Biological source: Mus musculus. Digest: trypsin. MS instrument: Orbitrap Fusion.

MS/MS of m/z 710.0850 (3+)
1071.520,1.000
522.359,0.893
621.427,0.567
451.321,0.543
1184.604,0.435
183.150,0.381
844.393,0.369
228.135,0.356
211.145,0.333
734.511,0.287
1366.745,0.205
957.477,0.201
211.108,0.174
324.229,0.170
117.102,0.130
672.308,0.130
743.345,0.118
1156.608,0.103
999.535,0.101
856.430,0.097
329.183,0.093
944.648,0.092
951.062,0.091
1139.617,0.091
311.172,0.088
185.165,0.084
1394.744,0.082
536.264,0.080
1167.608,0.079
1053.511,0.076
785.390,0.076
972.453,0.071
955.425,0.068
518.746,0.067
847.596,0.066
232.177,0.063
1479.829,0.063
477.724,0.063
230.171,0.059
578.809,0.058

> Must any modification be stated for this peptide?
Yes, the peptide carries a TMTpro tag on K17.

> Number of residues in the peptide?
Its length is 17 residues.

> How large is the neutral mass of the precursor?
Subtract 1.00728 from the m/z and multiply the result by 3: 2127.233 Da.

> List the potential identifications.
VQTASGQRQDLPILVAK(tmtpro)
Match confidence: high

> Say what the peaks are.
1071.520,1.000 b10
522.359,0.893 y2
621.427,0.567 y3
451.321,0.543 y1
1184.604,0.435 b11
183.150,0.381 int(LP-CO)
844.393,0.369 unknown
228.135,0.356 b2
211.145,0.333 int(LP)
734.511,0.287 y4
1366.745,0.205 a13
957.477,0.201 unknown
211.108,0.174 b2-NH3
324.229,0.170 int(LPI)
117.102,0.130 unknown
672.308,0.130 unknown
743.345,0.118 unknown
1156.608,0.103 a11
999.535,0.101 unknown
856.430,0.097 unknown
329.183,0.093 b3
944.648,0.092 y6
951.062,0.091 y15++
1139.617,0.091 unknown
311.172,0.088 b3-H2O
185.165,0.084 unknown
1394.744,0.082 b13
536.264,0.080 b10++
1167.608,0.079 unknown
1053.511,0.076 b10-H2O
785.390,0.076 unknown
972.453,0.071 unknown
955.425,0.068 unknown
518.746,0.067 unknown
847.596,0.066 y5
232.177,0.063 unknown
1479.829,0.063 unknown
477.724,0.063 unknown
230.171,0.059 unknown
578.809,0.058 unknown